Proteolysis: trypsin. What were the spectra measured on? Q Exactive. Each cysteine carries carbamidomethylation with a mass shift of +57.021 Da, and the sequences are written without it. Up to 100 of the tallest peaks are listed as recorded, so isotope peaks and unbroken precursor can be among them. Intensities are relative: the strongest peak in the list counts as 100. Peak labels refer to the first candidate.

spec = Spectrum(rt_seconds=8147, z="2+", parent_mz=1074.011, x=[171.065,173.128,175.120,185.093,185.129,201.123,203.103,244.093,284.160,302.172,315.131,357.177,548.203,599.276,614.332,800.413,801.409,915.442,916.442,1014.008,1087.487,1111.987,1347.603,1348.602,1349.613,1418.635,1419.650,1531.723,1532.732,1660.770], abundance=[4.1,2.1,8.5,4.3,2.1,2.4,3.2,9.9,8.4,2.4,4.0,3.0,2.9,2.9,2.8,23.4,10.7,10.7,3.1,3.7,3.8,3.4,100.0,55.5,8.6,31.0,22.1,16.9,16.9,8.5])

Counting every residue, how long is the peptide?
The peptide is 18 residues long.

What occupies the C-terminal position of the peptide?
Arginine, symbol R.

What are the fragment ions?
  175.120 y1
  614.332 y4
  915.442 y6
  1087.487 y8
  1418.635 y11
  1531.723 y12
  1660.770 y13
  203.103 b2
  302.172 b3
  800.413 b8
  1347.603 b13
  185.093 b2-H2O
  284.160 b3-H2O
  173.128 int. TV-CO
  185.129 int. LA
  201.123 int. TV
  244.093 int. NE
  315.131 int. ANE
  357.177 int. NEL
  548.203 int. PYGDD
  801.409 b8 isotope
  916.442 y6 isotope
  1348.602 b13 isotope
  1349.613 b13 2nd isotope
  1419.650 y11 isotope
  1532.732 y12 isotope

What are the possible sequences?
1. TTVANELAPYGDDWYYIR | confident

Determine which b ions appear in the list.
b2, b3, b8 and b13.